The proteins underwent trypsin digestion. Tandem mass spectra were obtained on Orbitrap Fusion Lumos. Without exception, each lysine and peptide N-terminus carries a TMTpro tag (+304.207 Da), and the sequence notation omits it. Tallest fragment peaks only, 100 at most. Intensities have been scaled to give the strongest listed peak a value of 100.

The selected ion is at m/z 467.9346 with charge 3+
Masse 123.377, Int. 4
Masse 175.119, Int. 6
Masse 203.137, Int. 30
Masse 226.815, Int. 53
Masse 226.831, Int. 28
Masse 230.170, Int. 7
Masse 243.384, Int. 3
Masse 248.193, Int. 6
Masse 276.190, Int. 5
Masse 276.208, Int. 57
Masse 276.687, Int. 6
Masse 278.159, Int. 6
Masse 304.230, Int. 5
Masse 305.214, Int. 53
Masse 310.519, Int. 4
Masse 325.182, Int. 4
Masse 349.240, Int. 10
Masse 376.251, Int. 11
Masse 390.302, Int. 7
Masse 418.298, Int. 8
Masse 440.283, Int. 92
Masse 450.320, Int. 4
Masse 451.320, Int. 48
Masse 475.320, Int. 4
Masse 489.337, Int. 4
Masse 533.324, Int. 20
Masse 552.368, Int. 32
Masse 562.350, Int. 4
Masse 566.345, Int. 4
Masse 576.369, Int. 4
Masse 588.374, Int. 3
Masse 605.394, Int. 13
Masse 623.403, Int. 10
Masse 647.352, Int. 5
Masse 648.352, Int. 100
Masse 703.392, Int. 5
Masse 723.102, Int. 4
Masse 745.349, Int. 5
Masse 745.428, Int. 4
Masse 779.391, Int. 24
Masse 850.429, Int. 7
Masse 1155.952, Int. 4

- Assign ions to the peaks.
  y2²⁺ = 276.687, whole tag = 305.214, a1 = 390.302, b1 = 418.298, y1 = 451.320, b2 = 533.324, y2 = 552.368, y3-H2O = 605.394, y3 = 623.403, b3 = 648.352, b4 = 779.391, b5 = 850.429

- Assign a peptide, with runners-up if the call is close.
  LDN(deam)MATK [high, 99%]

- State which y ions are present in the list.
  y1, y2 and y3.

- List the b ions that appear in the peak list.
  b1, b2, b3, b4 and b5.

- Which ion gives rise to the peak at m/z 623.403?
  The peak at m/z 623.403 is the ion y3, which here means the last 3 residues (ATK), charge 1+.